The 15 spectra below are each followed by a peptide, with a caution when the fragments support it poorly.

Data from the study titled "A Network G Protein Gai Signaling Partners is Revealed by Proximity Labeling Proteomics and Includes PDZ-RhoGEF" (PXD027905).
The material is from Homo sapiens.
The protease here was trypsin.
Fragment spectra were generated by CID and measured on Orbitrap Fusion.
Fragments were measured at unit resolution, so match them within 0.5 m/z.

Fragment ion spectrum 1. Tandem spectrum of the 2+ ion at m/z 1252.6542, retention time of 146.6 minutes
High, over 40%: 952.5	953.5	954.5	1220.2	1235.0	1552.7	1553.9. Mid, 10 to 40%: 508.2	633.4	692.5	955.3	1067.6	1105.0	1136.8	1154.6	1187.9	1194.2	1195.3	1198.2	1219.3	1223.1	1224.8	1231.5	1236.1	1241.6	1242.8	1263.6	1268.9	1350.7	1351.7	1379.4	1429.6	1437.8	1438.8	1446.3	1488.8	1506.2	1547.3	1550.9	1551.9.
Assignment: (+229.16)-YDAIFDSLSPVN(+0.98)GFLSGDK(+229.16)
Estimated confidence: good, 85%
Modifications: a TMT 6/10/11-plex tag on the N-terminus, deamidation on N12 and a TMT 6/10/11-plex tag on K19; Mass error: +2.0 ppm; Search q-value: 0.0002; Order taken from the database: Y1-D2, A3-I4, F5-D6, S7-L8, P10-V11, G13-K19
Peak labels: 952.5 (y7); 1067.6 (y8); 1263.6 (y10); 1350.7 (y11); 1550.9 (y13); 508.2 (b2); 692.5 (b4); 954.5 (b6); 1154.6 (b8); 1241.6 (b9); 1437.8 (b11); 1552.7 (b12); 953.5 (y7 iso1); 1351.7 (y11 iso1); 1438.8 (b11 iso1); 1551.9 (y13 iso1); 1553.9 (b12 iso1)

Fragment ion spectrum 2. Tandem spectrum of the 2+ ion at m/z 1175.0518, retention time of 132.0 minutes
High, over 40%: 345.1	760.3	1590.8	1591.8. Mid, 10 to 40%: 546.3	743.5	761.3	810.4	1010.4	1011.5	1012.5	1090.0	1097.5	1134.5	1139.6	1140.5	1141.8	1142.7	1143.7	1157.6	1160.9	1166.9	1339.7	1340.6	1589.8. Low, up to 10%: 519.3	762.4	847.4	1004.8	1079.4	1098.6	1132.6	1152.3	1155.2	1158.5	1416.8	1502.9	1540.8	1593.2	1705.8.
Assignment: (+229.16)-N(+0.98)SNVDSSYLESLYQSC(+57.02)PR
Estimated confidence: fair, 65%
Not ruled out: (+229.16)-NSN(+0.98)VDSSYLESLYQSC(+57.02)PR [speculative, 20%]
Too few site-determining ions to place the modification firmly.
Peak labels for the first candidate: 519.3 (y4); 810.4 (y6); 1010.4 (y8); 1139.6 (y9); 1502.9 (y12); 1589.8 (y13); 345.1 (b1); 546.3 (b3); 760.3 (b5); 847.4 (b6); 1097.5 (b8); 1339.7 (b10); 1079.4 (b8-H2O); 1166.9 (prec-NH3²⁺); 761.3 (b5 iso1); 1098.6 (b8 iso1)

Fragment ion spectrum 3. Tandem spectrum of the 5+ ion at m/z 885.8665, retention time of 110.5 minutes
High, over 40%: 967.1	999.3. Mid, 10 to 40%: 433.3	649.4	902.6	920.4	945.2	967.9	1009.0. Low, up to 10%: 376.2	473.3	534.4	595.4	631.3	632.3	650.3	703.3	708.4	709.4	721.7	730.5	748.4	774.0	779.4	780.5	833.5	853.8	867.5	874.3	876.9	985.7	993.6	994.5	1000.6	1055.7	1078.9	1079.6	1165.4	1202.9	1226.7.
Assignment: (+229.16)-EEK(+229.16)EEETAAAPPVEEGEEQK(+229.16)PPAAEELAVDTGK(+229.16) picked at isotope +1
Estimated confidence: good, 90%
Modifications: a TMT 6/10/11-plex tag on the N-terminus, a TMT 6/10/11-plex tag on K3, a TMT 6/10/11-plex tag on K20 and a TMT 6/10/11-plex tag on K33; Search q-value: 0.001; Order taken from the database: E1-A10, P11-V13, E14-K20, P22-A28
Peak labels: 376.2 (y1); 433.3 (y2); 534.4 (y3); 649.4 (y4); 748.4 (y5); 774.0 (b10²⁺); 920.4 (b13²⁺); 967.1 (b20³⁺); 999.3 (b21³⁺); 730.5 (y5-H2O); 631.3 (y4-H2O or y10²⁺); 650.3 (y4 iso1)

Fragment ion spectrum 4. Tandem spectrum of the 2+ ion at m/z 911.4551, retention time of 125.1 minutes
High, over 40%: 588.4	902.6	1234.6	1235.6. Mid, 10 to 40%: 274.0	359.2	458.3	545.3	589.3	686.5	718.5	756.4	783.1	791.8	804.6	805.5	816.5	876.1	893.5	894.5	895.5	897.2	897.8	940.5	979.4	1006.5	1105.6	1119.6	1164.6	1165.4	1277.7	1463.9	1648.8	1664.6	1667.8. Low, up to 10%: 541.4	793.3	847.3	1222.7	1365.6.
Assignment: (+229.16)-EVSLGC(+57.02)MLN(+0.98)GQEVR
Estimated confidence: firm, 98%
Modifications: a TMT 6/10/11-plex tag on the N-terminus, carbamidomethylation on C6 and deamidation on N9; Mass error: -0.4 ppm; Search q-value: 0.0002; Order taken from the database: G5-M7, G10-R14
Peak labels: 588.4 (y5); 816.5 (y7); 1164.6 (y10); 1277.7 (y11); 1463.9 (y13); 359.2 (b1); 458.3 (b2); 545.3 (b3); 1006.5 (b7); 1119.6 (b8); 1234.6 (b9); 902.6 (prec-H2O²⁺); 589.3 (y5 iso1); 1165.4 (y10 iso1); 1235.6 (b9 iso1)

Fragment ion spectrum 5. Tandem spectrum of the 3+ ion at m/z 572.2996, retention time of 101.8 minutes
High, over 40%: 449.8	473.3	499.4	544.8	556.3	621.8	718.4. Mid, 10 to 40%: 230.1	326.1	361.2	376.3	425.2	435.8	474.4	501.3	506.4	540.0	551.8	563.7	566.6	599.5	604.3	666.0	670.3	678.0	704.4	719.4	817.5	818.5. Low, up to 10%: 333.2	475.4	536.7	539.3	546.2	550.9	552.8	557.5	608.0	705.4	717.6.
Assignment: (+229.16)-MPDMH(+57.02)VNMPK(+229.16)
Estimated confidence: fair, 75%
Peak labels: 376.3 (y1); 473.3 (y2); 604.3 (y3); 718.4 (y4); 817.5 (y5); 506.4 (y6²⁺); 678.0 (y9²⁺); 361.2 (b1); 704.4 (b4); 449.8 (b5²⁺); 499.4 (b6²⁺); 556.3 (b7²⁺); 621.8 (b8²⁺); 670.3 (b9²⁺); 333.2 (a1); 566.6 (prec-H2O³⁺); 474.4 (y2 iso1); 705.4 (b4 iso1); 719.4 (y4 iso1); 818.5 (y5 iso1)

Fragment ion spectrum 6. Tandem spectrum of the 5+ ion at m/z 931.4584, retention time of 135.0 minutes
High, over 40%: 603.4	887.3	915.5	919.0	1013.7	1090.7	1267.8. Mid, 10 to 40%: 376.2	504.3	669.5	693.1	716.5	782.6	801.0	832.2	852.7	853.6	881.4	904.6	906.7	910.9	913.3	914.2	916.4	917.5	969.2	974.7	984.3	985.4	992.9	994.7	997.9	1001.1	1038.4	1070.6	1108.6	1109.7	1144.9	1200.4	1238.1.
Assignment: (+229.16)-LGGIVLPN(+0.98)DGQC(+57.02)HLENNM(+15.99)YTMSHYYDYPSIAHLVQK(+229.16)
Estimated confidence: fair, 65%
Not ruled out: (+229.16)-LGGIVLPNDGQC(+57.02)HLEN(+0.98)NM(+15.99)YTMSHYYDYPSIAHLVQK(+229.16) [speculative, 10%]; (+229.16)-LGGIVLPNDGQ(+0.98)C(+57.02)HLENNM(+15.99)YTMSHYYDYPSIAHLVQK(+229.16) [speculative, 5%]; (+229.16)-LGGIVLPNDGQ(+0.98)C(+57.02)HLENNMYTM(+15.99)SHYYDYPSIAHLVQK(+229.16) [speculative, 5%]
Too few site-determining ions to place the modification firmly.
Peak labels for the first candidate: 376.2 (y1); 504.3 (y2); 603.4 (y3); 716.5 (y4); 853.6 (y5); 693.1 (y10²⁺); 832.2 (y12²⁺); 669.5 (b5); 782.6 (b6); 994.7 (b8); 974.7 (b16²⁺); 997.9 (b24³⁺); 1090.7 (b26³⁺); 1144.9 (b27³⁺); 1267.8 (b31³⁺)

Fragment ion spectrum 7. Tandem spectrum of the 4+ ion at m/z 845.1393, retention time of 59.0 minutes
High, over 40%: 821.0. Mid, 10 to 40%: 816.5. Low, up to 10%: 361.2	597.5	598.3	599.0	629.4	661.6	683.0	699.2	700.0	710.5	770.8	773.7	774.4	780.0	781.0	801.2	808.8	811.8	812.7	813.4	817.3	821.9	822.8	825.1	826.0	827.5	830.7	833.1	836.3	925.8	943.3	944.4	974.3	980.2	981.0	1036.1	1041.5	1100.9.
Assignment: (+229.16)-LVPRPGSGSSSGSSNSGSQPGSHPGSQS(+79.97)GSGER
Estimated confidence: speculative, 25%
Not ruled out: (+229.16)-LVPRPGSGSSSGSSNSGSQPGSHPGSQSGS(+79.97)GER [speculative, 20%]; (+229.16)-LVPRPGSGSSSGSSNSGSQPGSHPGS(+79.97)QSGSGER [speculative, 20%]
Too few site-determining ions to place the modification firmly.
Peak labels for the first candidate: 1041.5 (y10); 710.5 (y14²⁺); 943.3 (y10-H3PO4); 821.0 (prec-H3PO4⁴⁺)

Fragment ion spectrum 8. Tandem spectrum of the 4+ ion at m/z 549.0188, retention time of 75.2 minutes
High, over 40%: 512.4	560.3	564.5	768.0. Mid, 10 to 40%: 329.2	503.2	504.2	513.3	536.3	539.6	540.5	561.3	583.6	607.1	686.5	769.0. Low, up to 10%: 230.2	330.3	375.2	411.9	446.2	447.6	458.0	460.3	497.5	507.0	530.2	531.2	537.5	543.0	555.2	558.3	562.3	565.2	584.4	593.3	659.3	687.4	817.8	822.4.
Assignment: (+229.16)-N(+0.98)AHSATTWSGQYVGGAEAR
Estimated confidence: fair, 75%
Not ruled out: (+229.16)-NAHSATTWSGQ(+0.98)YVGGAEAR [speculative, 10%]
Too few site-determining ions to place the modification firmly.
Peak labels for the first candidate: 375.2 (y3); 446.2 (y4); 503.2 (y5); 560.3 (y6); 659.3 (y7); 822.4 (y8); 411.9 (y8²⁺); 686.5 (b11²⁺); 768.0 (b12²⁺); 536.3 (b3-NH3); 537.5 (b3-NH3 iso1); 561.3 (y6 iso1)

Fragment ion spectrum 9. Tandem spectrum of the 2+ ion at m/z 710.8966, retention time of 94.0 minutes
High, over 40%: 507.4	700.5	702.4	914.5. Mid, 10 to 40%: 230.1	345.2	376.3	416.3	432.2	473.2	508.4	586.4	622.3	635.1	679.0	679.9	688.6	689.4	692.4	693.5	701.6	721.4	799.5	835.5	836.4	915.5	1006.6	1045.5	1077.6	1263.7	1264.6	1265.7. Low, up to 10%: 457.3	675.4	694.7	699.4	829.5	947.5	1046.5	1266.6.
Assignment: (+229.16)-NLQN(+0.98)VDMK(+229.16)
Estimated confidence: tentative, 55%
Not ruled out: (+229.16)-NLQ(+0.98)NVDMK(+229.16) [speculative, 25%]; (+229.16)-N(+0.98)LQNVDMK(+229.16) [speculative, 15%]
Too few site-determining ions to place the modification firmly.
Peak labels for the first candidate: 376.3 (y1); 507.4 (y2); 622.3 (y3); 721.4 (y4); 836.4 (y5); 1077.6 (y7); 457.3 (b2); 700.5 (b4); 799.5 (b5); 914.5 (b6); 1045.5 (b7); 947.5 (y6-NH3); 508.4 (y2 iso1); 915.5 (b6 iso1)

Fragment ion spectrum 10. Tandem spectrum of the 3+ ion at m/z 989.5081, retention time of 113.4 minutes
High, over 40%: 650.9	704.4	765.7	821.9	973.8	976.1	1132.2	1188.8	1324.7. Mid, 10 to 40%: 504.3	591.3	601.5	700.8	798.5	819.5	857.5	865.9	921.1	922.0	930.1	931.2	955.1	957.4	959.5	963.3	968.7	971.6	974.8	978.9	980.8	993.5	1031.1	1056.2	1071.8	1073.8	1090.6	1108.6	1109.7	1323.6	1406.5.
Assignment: (+229.16)-RAELVC(+57.02)LNNTEISEN(+0.98)SSDLSQK(+229.16)
Estimated confidence: good, 90%
Modifications: a TMT 6/10/11-plex tag on the N-terminus, carbamidomethylation on C6, deamidation on N15 and a TMT 6/10/11-plex tag on K22; Mass error: -1.5 ppm; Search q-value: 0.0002; Order taken from the database: R1-V5, C6-L7, N8-T10, Q21-K22
Peak labels: 504.3 (y2); 591.3 (y3); 704.4 (y4); 819.5 (y5); 993.5 (y7); 1108.6 (y8); 1324.7 (y10); 798.5 (b5); 1071.8 (b7); 700.8 (b10²⁺); 765.7 (b11²⁺); 821.9 (b12²⁺); 865.9 (b13²⁺); 930.1 (b14²⁺); 1031.1 (b16²⁺); 1132.2 (b18²⁺); 1188.8 (b19²⁺); 1090.6 (y8-H2O); 921.1 (b14-H2O²⁺)

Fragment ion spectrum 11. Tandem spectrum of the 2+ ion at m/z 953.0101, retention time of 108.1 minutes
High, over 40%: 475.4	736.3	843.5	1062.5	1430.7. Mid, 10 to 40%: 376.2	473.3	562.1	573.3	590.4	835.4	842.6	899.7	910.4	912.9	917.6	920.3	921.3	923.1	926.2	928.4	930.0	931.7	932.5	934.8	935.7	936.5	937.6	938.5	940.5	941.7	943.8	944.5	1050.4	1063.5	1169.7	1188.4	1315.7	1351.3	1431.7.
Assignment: (+229.16)-SSGC(+57.02)DVNLPGVN(+0.98)VK(+229.16)
Estimated confidence: good, 85%
Modifications: a TMT 6/10/11-plex tag on the N-terminus, carbamidomethylation on C4, deamidation on N12 and a TMT 6/10/11-plex tag on K14; Mass error: -1.2 ppm; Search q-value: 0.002; Order taken from the database: S1-D5, N7-L8, P9-V11, V13-K14
Peak labels: 475.4 (y2); 590.4 (y3); 843.5 (y6); 1169.7 (y9); 736.3 (b5); 835.4 (b6); 1062.5 (b8); 1315.7 (b11); 1430.7 (b12); 573.3 (y3-NH3); 376.2 (a2 or y1); 943.8 (prec-H2O²⁺); 1063.5 (b8 iso1); 1431.7 (b12 iso1)

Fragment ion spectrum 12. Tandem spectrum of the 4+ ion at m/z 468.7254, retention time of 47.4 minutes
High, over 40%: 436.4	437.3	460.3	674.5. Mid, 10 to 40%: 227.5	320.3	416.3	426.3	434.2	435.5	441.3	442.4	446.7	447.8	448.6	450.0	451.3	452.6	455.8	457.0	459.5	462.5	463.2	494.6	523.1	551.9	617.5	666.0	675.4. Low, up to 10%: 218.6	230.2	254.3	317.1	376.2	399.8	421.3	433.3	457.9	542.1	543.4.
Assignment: (+229.16)-HSANMNFSN(+0.98)HNNVR
Estimated confidence: tentative, 55%
Not ruled out: (+229.16)-HSANMNFSNHN(+0.98)NVR [speculative, 20%]; (+229.16)-HSANMN(+0.98)FSNHNNVR [speculative, 5%]
Too few site-determining ions to place the modification firmly.
Peak labels for the first candidate: 421.3 (y7²⁺); 494.6 (y8²⁺); 551.9 (y9²⁺); 674.5 (y11²⁺); 426.3 (a2); 320.3 (b4²⁺ or y5²⁺); 617.5 (y10²⁺ or b9²⁺)

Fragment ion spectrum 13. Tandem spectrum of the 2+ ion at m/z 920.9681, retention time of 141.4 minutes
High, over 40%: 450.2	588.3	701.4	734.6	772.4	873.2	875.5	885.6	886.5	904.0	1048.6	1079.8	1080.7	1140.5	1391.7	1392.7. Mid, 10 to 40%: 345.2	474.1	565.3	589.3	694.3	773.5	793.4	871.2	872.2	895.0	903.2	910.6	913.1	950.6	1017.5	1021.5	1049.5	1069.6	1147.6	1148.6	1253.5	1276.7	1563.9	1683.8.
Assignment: (+229.16)-DENLALYVEN(+0.98)QFR
Estimated confidence: firm, 99%
Modifications: a TMT 6/10/11-plex tag on the N-terminus and deamidation on N10; Mass error: +0.6 ppm; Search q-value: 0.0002; Order taken from the database: Q11-R13
Peak labels: 450.2 (y3); 565.3 (y4); 694.3 (y5); 793.4 (y6); 1069.6 (y8); 1140.5 (y9); 1253.5 (y10); 345.2 (b1); 474.1 (b2); 588.3 (b3); 701.4 (b4); 772.4 (b5); 885.6 (b6); 1048.6 (b7); 1147.6 (b8); 1276.7 (b9); 1391.7 (b10); 773.5 (b5 iso1); 1049.5 (b7 iso1); 1392.7 (b10 iso1)

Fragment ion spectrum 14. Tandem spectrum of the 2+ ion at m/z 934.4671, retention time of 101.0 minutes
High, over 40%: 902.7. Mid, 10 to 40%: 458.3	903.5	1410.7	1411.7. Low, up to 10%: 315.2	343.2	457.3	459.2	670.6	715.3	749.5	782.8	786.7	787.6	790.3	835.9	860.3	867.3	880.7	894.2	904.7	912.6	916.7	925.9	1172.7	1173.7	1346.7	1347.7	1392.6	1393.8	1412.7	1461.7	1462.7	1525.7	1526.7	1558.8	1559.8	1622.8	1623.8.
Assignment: (+229.16)-IN(+0.98)GTVTENM(+15.99)SLTDAR
Estimated confidence: fair, 65%
Peak labels: 1410.7 (y13); 1525.7 (y14); 343.2 (b1); 458.3 (b2); 1622.8 (b13); 1392.6 (y13-H2O); 459.2 (b2 iso1); 1411.7 (y13 iso1); 1623.8 (b13 iso1)

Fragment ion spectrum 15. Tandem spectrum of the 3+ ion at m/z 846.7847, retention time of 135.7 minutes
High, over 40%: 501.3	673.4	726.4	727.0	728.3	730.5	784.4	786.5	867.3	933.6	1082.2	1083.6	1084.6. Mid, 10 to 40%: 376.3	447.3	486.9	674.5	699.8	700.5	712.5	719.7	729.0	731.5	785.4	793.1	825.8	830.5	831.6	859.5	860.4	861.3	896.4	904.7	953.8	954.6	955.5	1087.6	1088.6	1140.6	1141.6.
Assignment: (+229.16)-GDVPSVGLEGPDVDLQ(+0.98)GPEAK(+229.16)
Estimated confidence: firm, 98%
Modifications: a TMT 6/10/11-plex tag on the N-terminus, deamidation on Q16 and a TMT 6/10/11-plex tag on K21; Mass error: +2.2 ppm; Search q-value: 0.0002; Order taken from the database: G1-V3, P4-V6, G7-L8, P11-V13, P18-E19
Peak labels: 376.3 (y1); 447.3 (y2); 673.4 (y4); 730.5 (y5); 859.5 (y6); 486.9 (y7²⁺); 1087.6 (y8); 699.8 (y11²⁺); 728.3 (y12²⁺); 793.1 (y13²⁺); 501.3 (b3); 784.4 (b6); 954.6 (b8); 1083.6 (b9); 1140.6 (b10); 726.4 (b13²⁺); 933.6 (b17²⁺); 1082.2 (b20²⁺); 712.5 (y5-H2O); 831.6 (b15-H2O²⁺); 674.5 (y4 iso1); 731.5 (y5 iso1); 785.4 (b6 iso1); 860.4 (y6 iso1); 1084.6 (b9 iso1); 1088.6 (y8 iso1); 1141.6 (b10 iso1)